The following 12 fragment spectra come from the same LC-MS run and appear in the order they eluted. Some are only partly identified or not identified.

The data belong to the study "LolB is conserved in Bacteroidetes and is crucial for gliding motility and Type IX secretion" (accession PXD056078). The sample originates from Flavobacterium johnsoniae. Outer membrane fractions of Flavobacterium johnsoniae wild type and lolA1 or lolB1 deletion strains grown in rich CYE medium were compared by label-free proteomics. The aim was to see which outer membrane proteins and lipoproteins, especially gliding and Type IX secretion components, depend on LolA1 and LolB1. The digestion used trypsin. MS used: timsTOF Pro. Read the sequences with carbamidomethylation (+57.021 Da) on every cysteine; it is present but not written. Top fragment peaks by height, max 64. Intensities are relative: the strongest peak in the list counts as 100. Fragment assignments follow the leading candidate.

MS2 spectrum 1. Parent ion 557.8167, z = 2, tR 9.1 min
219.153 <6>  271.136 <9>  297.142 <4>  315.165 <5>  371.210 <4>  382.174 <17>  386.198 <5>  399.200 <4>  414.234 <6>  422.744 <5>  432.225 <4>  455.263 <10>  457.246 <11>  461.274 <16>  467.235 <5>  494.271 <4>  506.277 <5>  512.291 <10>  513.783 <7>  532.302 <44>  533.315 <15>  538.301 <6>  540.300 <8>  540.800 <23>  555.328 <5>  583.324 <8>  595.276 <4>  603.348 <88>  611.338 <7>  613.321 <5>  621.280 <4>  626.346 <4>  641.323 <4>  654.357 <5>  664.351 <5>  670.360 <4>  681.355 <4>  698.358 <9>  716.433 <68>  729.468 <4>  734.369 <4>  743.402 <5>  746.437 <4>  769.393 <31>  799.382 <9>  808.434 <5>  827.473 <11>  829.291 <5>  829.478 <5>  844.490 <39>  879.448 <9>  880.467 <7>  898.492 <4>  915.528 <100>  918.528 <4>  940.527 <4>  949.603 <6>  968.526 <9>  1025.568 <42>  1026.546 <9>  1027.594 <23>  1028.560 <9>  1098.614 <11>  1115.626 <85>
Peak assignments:
  915.528 y9+
  603.348 y6+
  716.433 y7+
  532.302 y5+
  1025.568 y10-H2O+
  844.490 y8+
  769.393 b8+
  382.174 b4-NH3+
  461.274 y4+
  827.473 y8-NH3+
  512.291 b5+
  271.136 b3+
  1026.546 y10-NH3+
  968.526 b10+
  583.324 b6+
  880.467 b9-NH3+
  513.783 y10-NH3++
  414.234 y8-NH3++
  422.744 y8++
  315.165 ADK internal
  555.328 a6+
  654.357 b7+
  940.527 a10+
  898.492 y9-NH3+
  494.271 b5-H2O+
  399.200 b4+
Proposed sequence: AQAQLAADKAK
Estimated confidence: 99%
Next best: none close
Molecular formula: C47H83N15O16
Error: +4.1 ppm
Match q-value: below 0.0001
Source protein: Protein involved in gliding motility SprD (SAMN05444388_108159, A0A1M5RII7)
Protein's organism: Flavobacterium johnsoniae
Stretches of unproven order: A1-Q2, K9-A10

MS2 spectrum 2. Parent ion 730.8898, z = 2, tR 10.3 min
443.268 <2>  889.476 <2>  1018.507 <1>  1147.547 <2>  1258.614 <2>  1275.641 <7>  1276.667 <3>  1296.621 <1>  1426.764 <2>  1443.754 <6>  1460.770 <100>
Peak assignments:
  1275.641 y11+
  1147.547 y10+
  1258.614 y11-NH3+
  1018.507 y9+
Proposed sequence: GKKEENSINNSLK
Estimated confidence: 90%
Next best: none close
Molecular formula: C60H105N19O23
Error: +1.4 ppm
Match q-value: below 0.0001
Stretches of unproven order: G1-K2, E5-K13

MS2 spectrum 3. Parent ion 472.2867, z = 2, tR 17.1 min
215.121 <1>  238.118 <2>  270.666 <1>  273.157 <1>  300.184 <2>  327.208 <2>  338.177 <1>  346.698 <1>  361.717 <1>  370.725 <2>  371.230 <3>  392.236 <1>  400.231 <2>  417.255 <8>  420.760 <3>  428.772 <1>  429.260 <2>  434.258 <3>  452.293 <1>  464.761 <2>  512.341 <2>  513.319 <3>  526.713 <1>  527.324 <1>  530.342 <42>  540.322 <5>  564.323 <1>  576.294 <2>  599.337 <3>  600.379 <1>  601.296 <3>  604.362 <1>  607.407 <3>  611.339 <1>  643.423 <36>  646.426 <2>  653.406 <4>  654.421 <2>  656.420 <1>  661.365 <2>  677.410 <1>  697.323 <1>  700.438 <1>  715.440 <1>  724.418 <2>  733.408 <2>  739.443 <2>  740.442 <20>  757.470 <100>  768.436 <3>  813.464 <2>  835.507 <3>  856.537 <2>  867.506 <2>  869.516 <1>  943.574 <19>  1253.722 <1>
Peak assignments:
  757.470 y6+
  530.342 y4+
  643.423 y5+
  740.442 y6-NH3+
  943.574 prec+
  417.255 y3+
  513.319 y4-NH3+
  400.231 y3-NH3+
  370.725 y6-NH3++
  856.537 y7+
  527.324 b5+
  428.772 y7++
  273.157 a3+
Proposed sequence: SVNILNKR
Estimated confidence: 99%
Next best: none close
Molecular formula: C40H74N14O12
Error: -2.3 ppm
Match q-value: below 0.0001
Source protein: SsrA-binding protein (smpB, A5FEB8)
Protein's organism: Flavobacterium johnsoniae
Stretches of unproven order: N6-R8

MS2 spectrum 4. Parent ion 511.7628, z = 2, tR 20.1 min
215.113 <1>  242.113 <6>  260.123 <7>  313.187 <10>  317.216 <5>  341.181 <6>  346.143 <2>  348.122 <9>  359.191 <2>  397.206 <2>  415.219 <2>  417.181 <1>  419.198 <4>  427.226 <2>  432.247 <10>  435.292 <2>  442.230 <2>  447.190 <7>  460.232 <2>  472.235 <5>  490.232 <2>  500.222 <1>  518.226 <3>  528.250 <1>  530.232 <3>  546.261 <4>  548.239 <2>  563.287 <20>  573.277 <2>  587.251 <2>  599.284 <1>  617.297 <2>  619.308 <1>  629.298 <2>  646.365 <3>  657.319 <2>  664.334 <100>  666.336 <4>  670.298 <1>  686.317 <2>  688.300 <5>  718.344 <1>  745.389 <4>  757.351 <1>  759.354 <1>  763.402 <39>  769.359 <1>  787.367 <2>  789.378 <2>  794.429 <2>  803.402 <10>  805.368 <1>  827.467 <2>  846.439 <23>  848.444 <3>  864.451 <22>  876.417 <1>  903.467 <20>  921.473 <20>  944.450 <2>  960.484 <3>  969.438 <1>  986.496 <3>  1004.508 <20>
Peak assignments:
  664.334 y6+
  763.402 y7+
  846.439 y8-H2O+
  864.451 y8+
  563.287 y5+
  921.473 y9+
  903.467 y9-H2O+
  432.247 y4+
  348.122 TMD internal
  447.190 VTMD internal
  260.123 b3+
  242.113 b3-H2O+
  341.181 b4-H2O+
  688.300 b7-H2O+
  317.216 y3+
  745.389 y7-H2O+
  546.261 y5-NH3+
  415.219 y4-NH3+
  573.277 b6-H2O+
  787.367 b8-H2O+
  359.191 b4+
  442.230 b5-H2O+
  346.143 MDV internal
  460.232 b5+
  805.368 b8+
  876.417 b9+
  417.181 MDVA internal
Proposed sequence: TGTVTMDVAK
Estimated confidence: 99%
Next best: none close
Molecular formula: C42H75N11O16S
Error: -0.3 ppm
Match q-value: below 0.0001
Source protein: Large ribosomal subunit protein uL1 (rplA, A5FIJ0)
Protein's organism: Flavobacterium johnsoniae
Stretches of unproven order: none

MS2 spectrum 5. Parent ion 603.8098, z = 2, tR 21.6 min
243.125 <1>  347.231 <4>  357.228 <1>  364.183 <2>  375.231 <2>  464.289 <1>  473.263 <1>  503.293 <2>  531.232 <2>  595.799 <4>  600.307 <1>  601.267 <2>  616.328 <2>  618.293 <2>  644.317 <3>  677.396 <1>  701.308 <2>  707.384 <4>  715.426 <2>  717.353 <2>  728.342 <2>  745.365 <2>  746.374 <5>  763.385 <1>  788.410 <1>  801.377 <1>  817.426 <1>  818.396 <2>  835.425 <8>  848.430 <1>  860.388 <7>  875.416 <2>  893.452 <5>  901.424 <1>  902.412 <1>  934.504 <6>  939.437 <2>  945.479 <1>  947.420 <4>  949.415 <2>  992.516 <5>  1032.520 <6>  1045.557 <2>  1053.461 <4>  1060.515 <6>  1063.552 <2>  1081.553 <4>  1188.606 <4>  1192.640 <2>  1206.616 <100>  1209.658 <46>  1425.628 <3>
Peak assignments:
  1206.616 prec+
  860.388 b7+
  1032.520 y9-H2O+
  1060.515 b9+
  947.420 b8+
  347.231 y3+
  644.317 b5+
  531.232 b4+
  364.183 b6-H2O++
  745.365 b6+
  728.342 b6-NH3+
  788.410 y7-NH3+
Proposed sequence: RMNEITDSLK
Estimated confidence: 90%
Next best: none close
Molecular formula: C49H87N15O18S
Error: -2.0 ppm
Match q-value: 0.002
Source protein: precorrin-2 dehydrogenase (Fjoh_1506, A5FJT8)
Protein's organism: Flavobacterium johnsoniae
Stretches of unproven order: R1-E4

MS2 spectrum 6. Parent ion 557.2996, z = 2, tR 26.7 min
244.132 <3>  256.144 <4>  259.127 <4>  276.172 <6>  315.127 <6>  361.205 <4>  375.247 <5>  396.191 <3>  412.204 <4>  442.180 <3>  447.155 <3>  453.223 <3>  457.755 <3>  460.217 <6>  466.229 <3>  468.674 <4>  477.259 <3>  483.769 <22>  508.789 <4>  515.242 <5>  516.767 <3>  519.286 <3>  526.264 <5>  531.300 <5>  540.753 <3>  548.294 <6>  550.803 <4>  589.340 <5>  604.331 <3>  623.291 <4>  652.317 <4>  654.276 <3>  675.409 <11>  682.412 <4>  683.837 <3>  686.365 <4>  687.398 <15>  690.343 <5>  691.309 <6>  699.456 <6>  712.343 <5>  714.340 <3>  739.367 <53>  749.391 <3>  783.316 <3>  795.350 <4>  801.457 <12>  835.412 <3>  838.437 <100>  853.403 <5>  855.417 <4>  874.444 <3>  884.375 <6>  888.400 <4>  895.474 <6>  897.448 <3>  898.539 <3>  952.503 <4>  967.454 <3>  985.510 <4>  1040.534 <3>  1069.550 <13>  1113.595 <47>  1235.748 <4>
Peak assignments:
  838.437 y8+
  739.367 y7+
  1113.595 prec+
  483.769 y9++
  276.172 b2+
  548.294 prec-H2O++
  244.132 y2-H2O+
Proposed sequence: FKVGFSSVDK
Estimated confidence: 90%
Next best: none close
Molecular formula: C52H80N12O15
Error: -1.8 ppm
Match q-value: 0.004
Source protein: Uncharacterized protein (SAMN05444388_104105, A0A1M5MAK4)
Protein's organism: Flavobacterium johnsoniae
Stretches of unproven order: G4-K10

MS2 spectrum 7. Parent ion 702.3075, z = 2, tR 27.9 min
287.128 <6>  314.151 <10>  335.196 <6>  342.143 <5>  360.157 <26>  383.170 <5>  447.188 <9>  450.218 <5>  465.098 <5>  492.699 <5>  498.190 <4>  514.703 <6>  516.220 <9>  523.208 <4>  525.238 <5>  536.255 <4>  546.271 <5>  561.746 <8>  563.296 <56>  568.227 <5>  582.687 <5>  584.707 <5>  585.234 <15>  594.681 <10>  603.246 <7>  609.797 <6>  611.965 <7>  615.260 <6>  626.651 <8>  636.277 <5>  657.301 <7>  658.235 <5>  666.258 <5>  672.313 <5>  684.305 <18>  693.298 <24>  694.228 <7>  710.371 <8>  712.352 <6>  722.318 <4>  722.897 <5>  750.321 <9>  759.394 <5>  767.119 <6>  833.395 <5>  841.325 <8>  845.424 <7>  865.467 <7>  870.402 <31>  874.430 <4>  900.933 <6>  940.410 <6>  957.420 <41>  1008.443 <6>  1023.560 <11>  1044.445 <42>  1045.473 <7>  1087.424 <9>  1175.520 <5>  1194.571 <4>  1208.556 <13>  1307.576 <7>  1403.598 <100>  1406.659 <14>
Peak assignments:
  957.420 y8+
  693.298 b6+
  447.188 b4+
  841.325 y7-NH3+
  940.410 y8-NH3+
Proposed sequence: EM(+15.99)VAVM(+15.99)SNEYAK
Estimated confidence: 60%
Next best: none close

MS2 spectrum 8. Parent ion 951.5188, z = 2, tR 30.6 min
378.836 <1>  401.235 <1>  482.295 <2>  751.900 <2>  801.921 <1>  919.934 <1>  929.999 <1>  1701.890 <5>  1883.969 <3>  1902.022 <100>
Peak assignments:
  1902.022 prec+
  1701.890 y15+
  482.295 b5-H2O+
  801.921 y14++
  401.235 b4+
Proposed sequence: TVVTVNQNDDLTKVVEK
Estimated confidence: 60%
Next best: none close

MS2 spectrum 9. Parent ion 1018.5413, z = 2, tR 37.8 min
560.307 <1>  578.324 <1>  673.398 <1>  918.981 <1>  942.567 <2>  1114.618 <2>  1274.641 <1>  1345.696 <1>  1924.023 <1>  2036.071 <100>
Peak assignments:
  1114.618 y11+
  942.567 y9+
  673.398 b6-H2O+
  560.307 b5-H2O+
  1274.641 y12+
  1345.696 y13+
  578.324 b5+
Proposed sequence: LSYLTIACGDPEKASIVAK
Estimated confidence: 90%
Next best: none close
Molecular formula: C90H150N22O29S
Error: +1.0 ppm
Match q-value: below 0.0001
Stretches of unproven order: L1-T5, G9-D10, P11-K19

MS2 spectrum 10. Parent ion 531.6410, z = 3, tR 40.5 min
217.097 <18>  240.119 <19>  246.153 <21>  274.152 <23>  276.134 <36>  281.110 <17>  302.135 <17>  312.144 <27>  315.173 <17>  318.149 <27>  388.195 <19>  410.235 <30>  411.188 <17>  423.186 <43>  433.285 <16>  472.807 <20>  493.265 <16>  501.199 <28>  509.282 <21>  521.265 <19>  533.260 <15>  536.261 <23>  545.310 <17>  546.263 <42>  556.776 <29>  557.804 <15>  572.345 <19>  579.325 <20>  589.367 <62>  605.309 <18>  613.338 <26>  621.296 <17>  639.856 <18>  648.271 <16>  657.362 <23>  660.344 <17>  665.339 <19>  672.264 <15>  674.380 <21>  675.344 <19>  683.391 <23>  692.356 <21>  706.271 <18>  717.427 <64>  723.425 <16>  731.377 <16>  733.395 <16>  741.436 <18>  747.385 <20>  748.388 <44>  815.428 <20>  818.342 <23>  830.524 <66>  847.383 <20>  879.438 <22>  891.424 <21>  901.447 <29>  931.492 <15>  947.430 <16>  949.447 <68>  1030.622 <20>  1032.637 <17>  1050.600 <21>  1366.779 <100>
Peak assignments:
  717.427 y6+
  589.367 y5+
  683.391 y12++
  674.380 y12-H2O++
  1030.622 y9+
  572.345 y5-NH3+
Proposed sequence: NISTFSLLQNSLKK
Estimated confidence: 90%
Next best: none close
Molecular formula: C71H121N19O22
Error: +4.9 ppm
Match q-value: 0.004
Source protein: Glutamine--tRNA ligase (SAMN05444388_101932, A0A1M5HN36)
Protein's organism: Flavobacterium johnsoniae
Stretches of unproven order: N1-I2, S3-F5, S6-L8, N10-K14

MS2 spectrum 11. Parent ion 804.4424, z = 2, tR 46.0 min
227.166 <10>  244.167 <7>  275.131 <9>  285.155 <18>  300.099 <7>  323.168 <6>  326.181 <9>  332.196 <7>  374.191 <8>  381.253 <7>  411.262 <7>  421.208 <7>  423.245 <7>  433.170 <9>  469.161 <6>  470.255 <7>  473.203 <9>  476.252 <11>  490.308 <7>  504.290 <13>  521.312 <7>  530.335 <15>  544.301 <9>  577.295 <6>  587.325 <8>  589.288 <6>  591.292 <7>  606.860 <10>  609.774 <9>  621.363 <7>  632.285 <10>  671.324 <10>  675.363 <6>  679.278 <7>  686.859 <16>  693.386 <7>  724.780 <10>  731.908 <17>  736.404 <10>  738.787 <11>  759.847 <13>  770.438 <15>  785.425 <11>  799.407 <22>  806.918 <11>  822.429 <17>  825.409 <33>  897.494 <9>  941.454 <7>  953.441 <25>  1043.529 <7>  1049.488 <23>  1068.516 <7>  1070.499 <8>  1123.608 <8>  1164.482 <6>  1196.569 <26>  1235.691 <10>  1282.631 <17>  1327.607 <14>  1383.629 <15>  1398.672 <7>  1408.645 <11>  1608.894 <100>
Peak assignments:
  530.335 y5+
  897.494 b8-H2O+
  587.325 b5+
  332.196 y3+
Proposed sequence: FPQITSLQYVVNAK
Estimated confidence: 90%
Next best: none close
Molecular formula: C75H118N18O21
Error: -1.0 ppm
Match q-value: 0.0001
Stretches of unproven order: F1-T5, S6-Y9, N12-K14

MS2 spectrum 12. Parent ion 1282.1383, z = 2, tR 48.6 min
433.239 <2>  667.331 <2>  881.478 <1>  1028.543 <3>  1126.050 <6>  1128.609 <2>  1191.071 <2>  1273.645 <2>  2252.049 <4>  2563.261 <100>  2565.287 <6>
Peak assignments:
  2563.261 prec+
  1126.050 y21++
  1028.543 b9+
  433.239 y4+
  1273.645 prec-NH3++
  667.331 b6+
  881.478 b8+
Proposed sequence: AIQPQETLFVVDSMTGQDAVNTAK
Estimated confidence: 60%
Next best: none close